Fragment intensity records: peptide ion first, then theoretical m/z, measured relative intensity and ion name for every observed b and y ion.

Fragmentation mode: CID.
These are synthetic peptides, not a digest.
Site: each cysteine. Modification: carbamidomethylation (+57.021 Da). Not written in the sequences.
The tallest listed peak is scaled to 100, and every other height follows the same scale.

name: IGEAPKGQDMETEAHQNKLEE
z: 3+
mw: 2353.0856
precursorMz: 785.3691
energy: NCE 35
mz: [259.645, 277.103, 300.155, 371.193, 390.187, 448.727, 468.245, 484.743, 514.247, 518.282, 549.265, 578.769, 596.340, 599.789, 629.293, 632.325, 653.362, 664.310, 693.814, 729.332, 729.830, 760.384, 797.862, 861.891, 879.884, 896.447, 897.442, 918.913, 943.931, 968.480, 982.960, 992.457, 1027.488, 1039.502, 1092.497, 1097.522, 1104.024, 1121.008, 1156.530, 1198.570, 1257.578, 1327.612, 1386.621, 1457.658, 1458.653, 1594.717]
intensity: [2, 4, 5, 11, 4, 9, 2, 11, 2, 7, 4, 5, 7, 11, 7, 14, 4, 5, 41, 11, 37, 12, 27, 37, 16, 30, 41, 73, 5, 12, 79, 100, 16, 64, 5, 5, 18, 12, 16, 7, 2, 2, 7, 9, 7, 2]
assignment: ["y4++", "y2", "b3", "b4", "y3", "b9++", "b5", "y8++", "b10++", "y4", "y9++", "b11++", "b6", "y10++", "b12++", "y5", "b7", "y11++", "b13++", "b14++", "y12++", "y6", "b15++", "b16++", "y15++", "b9", "y7", "b17++", "y16++", "y8", "b18++", "y17++", "b10", "b19++", "y19++", "y9", "b20++", "y20++", "b11", "y10", "b12", "y11", "b13", "b14", "y12", "b15"]

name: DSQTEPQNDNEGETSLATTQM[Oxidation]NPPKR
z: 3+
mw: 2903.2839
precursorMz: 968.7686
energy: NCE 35
mz: [432.173, 544.779, 561.215, 945.455, 1002.968, 1059.990, 1172.545, 1237.067, 1287.590]
intensity: [1, 3, 5, 3, 4, 4, 100, 5, 3]
assignment: ["b4", "y9++", "b5", "y17++", "y18++", "y19++", "y21++", "y22++", "y23++"]

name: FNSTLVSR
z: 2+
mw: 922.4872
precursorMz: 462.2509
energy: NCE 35
mz: [175.119, 237.655, 262.151, 349.151, 361.219, 388.717, 450.198, 474.303, 563.282, 575.351, 662.351, 749.383, 776.426]
intensity: [5, 4, 73, 10, 32, 2, 5, 23, 17, 24, 100, 2, 7]
assignment: ["y1", "y4++", "y2", "b3", "y3", "y7++", "b4", "y4", "b5", "y5", "b6", "b7", "y7"]

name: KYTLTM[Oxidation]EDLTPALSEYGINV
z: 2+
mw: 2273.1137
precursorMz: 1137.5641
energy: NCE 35
mz: [402.235, 506.297, 565.298, 606.794, 607.345, 690.839, 694.341, 747.381, 754.380, 781.373, 855.419, 883.423, 894.457, 936.950, 965.494, 998.450, 1022.003, 1062.547, 1079.025, 1111.534, 1163.594, 1212.582, 1276.678, 1309.634, 1380.672, 1391.705, 1493.756, 1520.748, 1580.788, 1667.783, 1709.830, 1768.831, 1872.894, 1929.915]
intensity: [2, 2, 7, 4, 3, 3, 7, 15, 3, 10, 2, 14, 5, 3, 17, 8, 29, 89, 10, 34, 17, 100, 3, 1, 11, 2, 29, 2, 6, 1, 10, 1, 7, 1]
assignment: ["y4", "b4", "y5", "b10++", "b5", "b12++", "y6", "b13++", "b6", "y7", "b15++", "b7", "y8", "b16++", "y9", "b8", "b18++", "y10", "b19++", "b9", "y11", "b10", "y12", "b11", "b12", "y13", "b13", "y14", "b14", "y15", "b15", "y16", "b16", "b17"]

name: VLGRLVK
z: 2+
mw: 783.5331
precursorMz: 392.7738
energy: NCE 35
mz: [147.113, 213.160, 213.645, 246.181, 286.698, 343.240, 359.265, 426.282, 515.366, 539.366, 572.388, 638.435, 685.472]
intensity: [14, 15, 1, 3, 3, 34, 1, 3, 1, 8, 100, 56, 18]
assignment: ["y1", "b2", "b4++", "y2", "y5++", "y6++", "y3", "b4", "y4", "b5", "y5", "b6", "y6"]

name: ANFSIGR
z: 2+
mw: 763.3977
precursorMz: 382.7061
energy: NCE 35
mz: [175.119, 186.087, 232.140, 290.166, 333.156, 345.224, 347.188, 420.188, 432.257, 533.272, 579.325, 693.368]
intensity: [2, 40, 100, 8, 24, 37, 9, 15, 53, 27, 97, 2]
assignment: ["y1", "b2", "y2", "y5++", "b3", "y3", "y6++", "b4", "y4", "b5", "y5", "y6"]